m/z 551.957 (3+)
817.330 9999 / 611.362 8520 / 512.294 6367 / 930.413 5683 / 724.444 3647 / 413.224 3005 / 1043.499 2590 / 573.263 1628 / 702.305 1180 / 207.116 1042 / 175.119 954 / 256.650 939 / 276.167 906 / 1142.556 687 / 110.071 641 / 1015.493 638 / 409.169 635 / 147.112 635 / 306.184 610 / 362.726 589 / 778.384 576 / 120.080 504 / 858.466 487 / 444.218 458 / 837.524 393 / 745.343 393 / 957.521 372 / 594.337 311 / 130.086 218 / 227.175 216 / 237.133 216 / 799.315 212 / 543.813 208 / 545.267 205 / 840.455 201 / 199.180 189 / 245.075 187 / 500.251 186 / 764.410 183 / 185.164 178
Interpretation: REASEEDLLVVHTR
Certainty: 99%
Mods: none
Monoisotopic mass: 1652.8482 Da
Intensity explained: 92%
Bonds covered: 10 of 13
Organism: Homo sapiens
Labelled peaks: 110.071 imm(H); 175.119 y(1); 199.180 int(LL-28); 207.116 y(3)(2+); 227.175 int(LL); 237.133 int(VH); 245.075 int(ED); 256.650 y(4)(2+); 276.167 y(2); 306.184 y(5)(2+); 362.726 y(6)(2+); 409.169 b(7)(2+); 413.224 y(3); 444.218 b(4); 512.294 y(4); 545.267 a(5); 573.263 b(5); 594.337 y(5)-17; 611.362 y(5); 702.305 b(6); 724.444 y(6); 799.315 b(7)-18; 817.330 b(7); 837.524 y(7); 930.413 b(8); 1043.499 b(9); 1142.556 b(10)

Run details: Derived from Homo sapiens. Method used for fragmentation: HCD.